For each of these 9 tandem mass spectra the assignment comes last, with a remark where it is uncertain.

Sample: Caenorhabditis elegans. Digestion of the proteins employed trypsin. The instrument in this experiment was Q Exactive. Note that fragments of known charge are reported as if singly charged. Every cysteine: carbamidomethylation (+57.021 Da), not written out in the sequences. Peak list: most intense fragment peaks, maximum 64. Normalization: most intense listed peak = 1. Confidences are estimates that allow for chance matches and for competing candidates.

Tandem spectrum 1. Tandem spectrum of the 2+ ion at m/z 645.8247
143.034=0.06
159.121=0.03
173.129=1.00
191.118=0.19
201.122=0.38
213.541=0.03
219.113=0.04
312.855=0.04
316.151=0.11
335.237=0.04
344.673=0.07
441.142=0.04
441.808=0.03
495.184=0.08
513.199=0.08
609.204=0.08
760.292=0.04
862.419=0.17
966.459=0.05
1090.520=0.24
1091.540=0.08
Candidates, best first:
#1 TVDITDDAEIAK - 90%
Calculated monoisotopic mass: 1289.6351 Da
Peak identities:
mz,ion
173.129,a2
201.122,b2
316.151,b3
862.419,y8
1090.520,y10

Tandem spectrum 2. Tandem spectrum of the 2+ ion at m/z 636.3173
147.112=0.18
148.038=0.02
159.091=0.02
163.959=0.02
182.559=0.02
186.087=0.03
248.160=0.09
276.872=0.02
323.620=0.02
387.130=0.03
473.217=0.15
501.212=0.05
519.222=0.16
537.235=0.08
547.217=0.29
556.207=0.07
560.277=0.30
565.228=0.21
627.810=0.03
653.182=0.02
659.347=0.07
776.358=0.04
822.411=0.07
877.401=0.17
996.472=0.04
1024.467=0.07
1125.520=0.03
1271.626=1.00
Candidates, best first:
#1 HEVPEGIDFTK - 90%
Calculated monoisotopic mass: 1270.6194 Da
Peak identities:
mz,ion
147.112,y1
248.160,y2
877.401,b8
996.472,a9
1024.467,b9
1125.520,b10
1271.626,p

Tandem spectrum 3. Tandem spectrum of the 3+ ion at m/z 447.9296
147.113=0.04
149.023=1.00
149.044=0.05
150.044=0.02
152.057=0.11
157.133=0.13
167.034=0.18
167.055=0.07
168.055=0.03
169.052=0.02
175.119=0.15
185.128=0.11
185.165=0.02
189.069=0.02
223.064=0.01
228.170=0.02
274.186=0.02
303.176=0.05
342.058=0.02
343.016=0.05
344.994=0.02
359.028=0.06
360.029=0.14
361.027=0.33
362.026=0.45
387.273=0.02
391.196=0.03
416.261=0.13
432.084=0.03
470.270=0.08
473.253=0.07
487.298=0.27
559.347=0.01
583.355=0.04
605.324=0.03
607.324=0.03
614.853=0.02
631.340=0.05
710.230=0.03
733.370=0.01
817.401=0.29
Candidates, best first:
#1 LALVKPDITTDR - 99%
Calculated monoisotopic mass: 1340.7664 Da
Peak identities:
mz,ion
157.133,a2
175.119,y1
185.128,b2
391.196,y3
473.253,y8++
605.324,y5
614.853,y11++
817.401,y7

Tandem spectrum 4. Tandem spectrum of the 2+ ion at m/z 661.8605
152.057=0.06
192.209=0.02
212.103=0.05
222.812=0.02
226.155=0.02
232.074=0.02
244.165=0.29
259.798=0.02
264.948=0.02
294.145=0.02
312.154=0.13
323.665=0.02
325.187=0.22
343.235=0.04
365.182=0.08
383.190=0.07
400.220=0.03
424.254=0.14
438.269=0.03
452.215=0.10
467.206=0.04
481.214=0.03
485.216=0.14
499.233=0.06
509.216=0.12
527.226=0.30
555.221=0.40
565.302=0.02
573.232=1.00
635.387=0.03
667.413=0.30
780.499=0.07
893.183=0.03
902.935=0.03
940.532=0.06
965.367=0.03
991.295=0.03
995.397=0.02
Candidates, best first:
#1 [Gln->pyro-Glu]-QLSACLPNIVPK - 99%
Calculated monoisotopic mass: 1321.7064 Da
Peak identities:
mz,ion
226.155,y2-H2O
244.165,y2
294.145,b3-H2O
312.154,b3
325.187,int(LPN)
343.235,y3
365.182,b4-H2O
383.190,b4
424.254,int(PNIV)
438.269,int(LPNI)
485.216,int(CLPN)
667.413,y6
780.499,y7
940.532,y8

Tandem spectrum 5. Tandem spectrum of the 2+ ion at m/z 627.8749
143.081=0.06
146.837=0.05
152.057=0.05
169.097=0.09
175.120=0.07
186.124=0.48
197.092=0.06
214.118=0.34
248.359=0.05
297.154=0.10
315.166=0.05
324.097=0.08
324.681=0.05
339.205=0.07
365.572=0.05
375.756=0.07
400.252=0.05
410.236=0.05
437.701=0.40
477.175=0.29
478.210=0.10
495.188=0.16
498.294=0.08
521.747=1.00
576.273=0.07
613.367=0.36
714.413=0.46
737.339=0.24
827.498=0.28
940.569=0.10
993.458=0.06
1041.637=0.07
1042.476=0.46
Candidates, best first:
#1 VNTLITPLQQK - 99%
Calculated monoisotopic mass: 1253.7343 Da
Peak identities:
mz,ion
186.124,a2
197.092,b2-NH3
214.118,b2
297.154,b3-H2O
315.166,b3
410.236,b4-H2O
613.367,y5
714.413,y6
827.498,y7
1041.637,y9

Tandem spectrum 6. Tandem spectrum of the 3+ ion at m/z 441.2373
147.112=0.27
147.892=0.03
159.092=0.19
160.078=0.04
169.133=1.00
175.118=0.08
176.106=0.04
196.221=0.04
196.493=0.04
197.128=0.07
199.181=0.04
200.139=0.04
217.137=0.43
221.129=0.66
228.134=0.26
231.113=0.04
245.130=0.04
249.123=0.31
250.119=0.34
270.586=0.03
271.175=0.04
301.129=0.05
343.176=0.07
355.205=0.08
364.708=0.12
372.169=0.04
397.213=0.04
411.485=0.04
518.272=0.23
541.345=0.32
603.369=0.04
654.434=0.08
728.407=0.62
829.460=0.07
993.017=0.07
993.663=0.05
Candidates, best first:
#1 LMTFTPIYHAK - 99%
Calculated monoisotopic mass: 1320.6900 Da
Peak identities:
mz,ion
147.112,y1
200.139,y2-H2O
217.137,a2
245.130,b2
355.205,y3
364.708,y6++
518.272,y4
728.407,y6
829.460,y7

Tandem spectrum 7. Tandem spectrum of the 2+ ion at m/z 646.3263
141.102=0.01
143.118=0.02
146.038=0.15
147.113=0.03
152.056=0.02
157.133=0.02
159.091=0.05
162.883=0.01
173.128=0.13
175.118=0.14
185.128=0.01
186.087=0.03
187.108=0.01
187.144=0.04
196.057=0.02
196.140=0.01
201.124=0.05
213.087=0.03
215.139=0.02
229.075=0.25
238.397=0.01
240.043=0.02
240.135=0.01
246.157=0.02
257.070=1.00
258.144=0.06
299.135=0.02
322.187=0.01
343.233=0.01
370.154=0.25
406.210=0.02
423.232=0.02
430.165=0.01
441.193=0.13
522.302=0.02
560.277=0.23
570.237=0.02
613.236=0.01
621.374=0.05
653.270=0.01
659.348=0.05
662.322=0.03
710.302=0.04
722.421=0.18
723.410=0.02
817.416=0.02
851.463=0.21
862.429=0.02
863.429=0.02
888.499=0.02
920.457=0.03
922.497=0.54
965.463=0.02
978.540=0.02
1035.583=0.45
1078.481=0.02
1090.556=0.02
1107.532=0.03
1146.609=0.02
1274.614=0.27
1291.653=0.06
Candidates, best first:
#1 HTMAPEVHLEK - 75%
Peak identities:
mz,ion
147.113,y1
258.144,y2-H2O
370.154,b3
441.193,b4
851.463,y7
922.497,y8
1291.653,p

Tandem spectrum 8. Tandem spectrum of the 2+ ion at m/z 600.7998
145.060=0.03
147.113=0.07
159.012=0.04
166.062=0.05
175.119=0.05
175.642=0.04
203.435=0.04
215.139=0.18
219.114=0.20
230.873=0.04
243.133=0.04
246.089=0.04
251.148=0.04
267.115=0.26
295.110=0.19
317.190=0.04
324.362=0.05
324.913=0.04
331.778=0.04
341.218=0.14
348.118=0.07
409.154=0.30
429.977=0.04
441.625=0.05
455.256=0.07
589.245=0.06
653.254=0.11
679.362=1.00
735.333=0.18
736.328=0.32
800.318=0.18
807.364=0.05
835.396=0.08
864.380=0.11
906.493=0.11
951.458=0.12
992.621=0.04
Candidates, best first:
#1 YMNLPQHAAR - 95%
Calculated monoisotopic mass: 1199.5870 Da
Peak identities:
mz,ion
175.119,y1
246.089,int(MN)
267.115,a2
295.110,b2
317.190,y3
409.154,b3
679.362,y6
906.493,y8

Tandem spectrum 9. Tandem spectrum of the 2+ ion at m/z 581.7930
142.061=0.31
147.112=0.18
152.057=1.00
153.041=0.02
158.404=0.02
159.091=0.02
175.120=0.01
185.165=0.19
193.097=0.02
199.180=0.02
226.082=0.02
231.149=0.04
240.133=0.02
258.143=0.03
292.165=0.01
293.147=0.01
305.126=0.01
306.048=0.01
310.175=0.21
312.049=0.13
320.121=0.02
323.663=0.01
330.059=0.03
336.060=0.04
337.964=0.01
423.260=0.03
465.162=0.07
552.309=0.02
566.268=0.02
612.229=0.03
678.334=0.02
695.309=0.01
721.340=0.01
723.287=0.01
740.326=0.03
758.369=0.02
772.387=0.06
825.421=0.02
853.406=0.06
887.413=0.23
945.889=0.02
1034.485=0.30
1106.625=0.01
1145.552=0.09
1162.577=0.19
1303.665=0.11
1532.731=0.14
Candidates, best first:
#1 KFDGYEIYK - 99%
Calculated monoisotopic mass: 1161.5706 Da
Peak identities:
mz,ion
147.112,y1
292.165,y2-H2O
293.147,y2-NH3
310.175,y2
320.121,int(FDG)
423.260,y3
465.162,int(DGYE)
740.326,b6
772.387,y6
853.406,b7
887.413,y7
1034.485,y8
1162.577,p